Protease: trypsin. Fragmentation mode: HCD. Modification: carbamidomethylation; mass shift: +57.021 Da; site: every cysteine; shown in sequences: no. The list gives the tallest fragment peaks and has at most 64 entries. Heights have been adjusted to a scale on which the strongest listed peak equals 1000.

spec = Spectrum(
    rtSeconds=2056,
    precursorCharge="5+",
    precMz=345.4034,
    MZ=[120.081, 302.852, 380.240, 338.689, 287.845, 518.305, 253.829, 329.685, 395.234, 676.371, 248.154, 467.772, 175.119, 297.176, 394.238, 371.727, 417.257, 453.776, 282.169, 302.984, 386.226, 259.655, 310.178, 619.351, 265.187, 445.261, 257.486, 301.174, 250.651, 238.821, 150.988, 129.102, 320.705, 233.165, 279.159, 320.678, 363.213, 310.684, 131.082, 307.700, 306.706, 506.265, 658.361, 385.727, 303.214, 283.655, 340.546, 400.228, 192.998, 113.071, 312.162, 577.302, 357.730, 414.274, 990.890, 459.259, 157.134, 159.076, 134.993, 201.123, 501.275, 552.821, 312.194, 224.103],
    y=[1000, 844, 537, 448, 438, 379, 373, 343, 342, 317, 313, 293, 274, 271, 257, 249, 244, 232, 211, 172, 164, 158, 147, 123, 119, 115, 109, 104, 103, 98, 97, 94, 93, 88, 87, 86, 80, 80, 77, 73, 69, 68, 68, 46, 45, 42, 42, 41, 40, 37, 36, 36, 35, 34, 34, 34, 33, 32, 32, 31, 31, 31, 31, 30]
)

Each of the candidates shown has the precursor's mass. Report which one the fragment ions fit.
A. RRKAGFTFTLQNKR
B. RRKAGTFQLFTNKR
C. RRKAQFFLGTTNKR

(C)
Matched b and y fragment ions: 3 for A, 5 for B and 14 for C.

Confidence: 99%
Fragment annotation:
* 120.081 = Imm-F
* 131.082 = internal-GT-CO
* 159.076 = internal-GT
* 175.119 = y1
* 250.651 = y4-H2O++
* 259.655 = y4++
* 301.174 = y5-H2O++
* 303.214 = y2
* 310.178 = y5++
* 312.194 = b5-NH3++
* 320.705 = b5++
* 329.685 = y6-H2O++
* 338.689 = y6++
* 385.727 = b6-NH3++
* 386.226 = y7-H2O++
* 394.238 = b6++
* 395.234 = y7++
* 400.228 = y3-NH3
* 417.257 = y3
* 459.259 = b7-NH3++
* 467.772 = b7++
* 501.275 = y4-NH3
* 518.305 = y4
* 552.821 = b9++
* 619.351 = y5
* 658.361 = y6-H2O
* 676.371 = y6